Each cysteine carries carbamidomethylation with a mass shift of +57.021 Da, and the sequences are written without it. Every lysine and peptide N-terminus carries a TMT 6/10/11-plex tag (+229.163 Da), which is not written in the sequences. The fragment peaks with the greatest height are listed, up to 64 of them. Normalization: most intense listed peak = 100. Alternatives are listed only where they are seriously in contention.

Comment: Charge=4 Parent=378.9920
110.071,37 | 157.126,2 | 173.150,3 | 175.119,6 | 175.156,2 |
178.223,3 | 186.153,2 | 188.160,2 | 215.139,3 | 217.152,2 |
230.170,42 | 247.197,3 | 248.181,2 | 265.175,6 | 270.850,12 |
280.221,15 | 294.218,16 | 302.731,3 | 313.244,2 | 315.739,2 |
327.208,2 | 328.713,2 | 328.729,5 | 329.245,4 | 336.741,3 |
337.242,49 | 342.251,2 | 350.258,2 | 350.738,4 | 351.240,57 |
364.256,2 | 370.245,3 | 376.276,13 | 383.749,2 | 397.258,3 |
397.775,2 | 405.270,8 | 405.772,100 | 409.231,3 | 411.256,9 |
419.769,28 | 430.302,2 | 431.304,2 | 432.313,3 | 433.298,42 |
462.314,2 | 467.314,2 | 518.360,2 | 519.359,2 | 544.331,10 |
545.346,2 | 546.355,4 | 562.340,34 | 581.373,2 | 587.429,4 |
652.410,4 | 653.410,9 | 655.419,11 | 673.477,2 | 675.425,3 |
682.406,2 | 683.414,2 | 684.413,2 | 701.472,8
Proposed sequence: KNHLEGK
Confidence: 99%
Alternative assignments: none close
Modifications: only the fixed ones; Molecular formula: C59[13C]12H120N15[15N]3O17; Precursor error: -0.2 ppm; Matched intensity: 49%; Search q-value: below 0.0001; Neutral mass: 1511.939 Da; Residues whose order the peaks leave open: none
Fragment assignments: 110.071 -> Imm-H, 217.152 -> y2(2+), 230.170 -> tag ion, 294.218 -> b1(2+), 351.240 -> b2(2+), 376.276 -> y1, 411.256 -> b3-NH3(2+), 419.769 -> b3(2+), 433.298 -> y2, 544.331 -> y3-H2O, 562.340 -> y3, 587.429 -> b1, 673.477 -> a2, 675.425 -> y4, 701.472 -> b2

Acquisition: The specimen is from Mus musculus. Digest: trypsin. Acquired on Orbitrap Fusion Lumos with HCD.